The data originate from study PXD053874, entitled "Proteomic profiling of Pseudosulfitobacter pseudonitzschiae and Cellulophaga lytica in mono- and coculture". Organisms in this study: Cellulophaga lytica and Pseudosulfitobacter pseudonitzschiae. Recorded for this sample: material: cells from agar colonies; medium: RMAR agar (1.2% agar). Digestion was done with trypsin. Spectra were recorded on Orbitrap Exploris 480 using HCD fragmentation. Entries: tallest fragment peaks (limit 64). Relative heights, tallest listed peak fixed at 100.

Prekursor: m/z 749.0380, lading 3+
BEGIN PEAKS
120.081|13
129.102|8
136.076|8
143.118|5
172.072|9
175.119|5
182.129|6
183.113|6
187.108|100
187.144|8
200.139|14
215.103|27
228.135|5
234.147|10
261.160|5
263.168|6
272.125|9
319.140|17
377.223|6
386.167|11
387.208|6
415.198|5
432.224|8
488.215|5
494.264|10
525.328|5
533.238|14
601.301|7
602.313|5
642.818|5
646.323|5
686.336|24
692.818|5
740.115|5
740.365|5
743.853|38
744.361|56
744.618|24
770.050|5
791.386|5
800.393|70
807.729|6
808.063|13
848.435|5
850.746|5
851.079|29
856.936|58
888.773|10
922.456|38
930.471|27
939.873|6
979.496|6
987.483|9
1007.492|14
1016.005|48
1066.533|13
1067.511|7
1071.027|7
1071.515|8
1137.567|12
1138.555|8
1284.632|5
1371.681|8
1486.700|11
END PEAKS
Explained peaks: a2 = 187.11, y14²⁺ = 800.39, y15²⁺ = 856.94, y13²⁺ M+1 = 744.36, y18²⁺ = 1016.01, y13²⁺ = 743.85, b2 = 215.10, y16²⁺ = 930.47, y12²⁺ = 686.34, GNF internal = 319.14, y18-NH3²⁺ = 1007.49, b5 = 533.24, immonium F = 120.08, y9 = 1066.53, y10 = 1137.57, b4 = 386.17, y13 = 1486.70, y4 = 494.26, y2 = 234.15, y17²⁺ = 987.48, b3 = 272.13, GN internal = 172.07, y1-H2O = 129.10, immonium Y = 136.08, GNFL internal = 432.22, y12 = 1371.68, y8 = 979.50, y7-NH3 = 848.44, y11²⁺ = 642.82, y14-H2O²⁺ = 791.39, b6 = 646.32, FL internal = 261.16, y11 = 1284.63
Match: DVGNFLIDSFASNTRNPYSK, 0.99
Modified residues: none
Chemical formula: C99H149N27O33
Precursor mass error: +4.9 ppm
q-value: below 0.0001
Protein: Putative CBS domain and cyclic nucleotide-regulated nucleotidyltransferase (Celly_2061, F0REA8)
Neutral mass: 2244.092 Da
Residues whose order the peaks leave open: D1-V2, N13-N16, P17-Y18, S19-K20